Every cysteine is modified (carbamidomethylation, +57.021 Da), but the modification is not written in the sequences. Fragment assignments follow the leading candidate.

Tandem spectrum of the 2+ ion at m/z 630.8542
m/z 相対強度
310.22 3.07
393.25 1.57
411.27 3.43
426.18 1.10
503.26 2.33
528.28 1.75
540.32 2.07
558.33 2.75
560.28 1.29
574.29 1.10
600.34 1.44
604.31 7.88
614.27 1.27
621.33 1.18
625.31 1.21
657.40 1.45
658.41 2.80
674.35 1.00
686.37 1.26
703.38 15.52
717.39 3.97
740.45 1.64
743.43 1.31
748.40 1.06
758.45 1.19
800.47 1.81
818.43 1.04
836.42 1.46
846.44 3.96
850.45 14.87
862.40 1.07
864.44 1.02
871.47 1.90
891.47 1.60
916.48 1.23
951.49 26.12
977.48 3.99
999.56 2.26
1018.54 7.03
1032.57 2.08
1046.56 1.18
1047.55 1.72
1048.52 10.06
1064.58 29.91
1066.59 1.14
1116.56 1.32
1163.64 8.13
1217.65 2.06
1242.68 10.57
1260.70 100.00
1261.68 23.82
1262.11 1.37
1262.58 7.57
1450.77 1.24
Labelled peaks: {"310.22": "b(3)", "393.25": "b(4)-H2O", "411.27": "b(4)", "503.26": "y(5)", "540.32": "b(5)-H2O", "558.33": "b(5)", "604.31": "y(6)", "657.40": "b(6)", "703.38": "y(7)", "740.45": "b(7)-H2O", "758.45": "b(7)", "850.45": "y(8)", "951.49": "y(9)", "1046.56": "y(10)-H2O", "1047.55": "y(10)-NH3", "1064.58": "y(10)", "1163.64": "y(11)", "1260.70": "parent"}
Sequences that fit:
1. PVLTFVTGNANK, 0.99
Theoretical neutral mass: 1259.6874 Da
Matched intensity: 67%
Bond coverage: 7 of 11
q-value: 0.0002
Order taken from the database: G8-K12

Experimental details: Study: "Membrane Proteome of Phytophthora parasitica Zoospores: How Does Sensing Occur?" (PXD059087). Organism: Phytophthora nicotianae. Sample conditions: material: zoospore flagella membrane fraction; time: zoospore stage; medium: V8 liquid medium, then 2% water agar for 7 days, zoospores released in water; extract: membrane-enriched (Mem-PER), SDS-PAGE gel band in-gel tryptic digest. The digestion used trypsin. The experiment used timsTOF Pro as its mass spectrometer.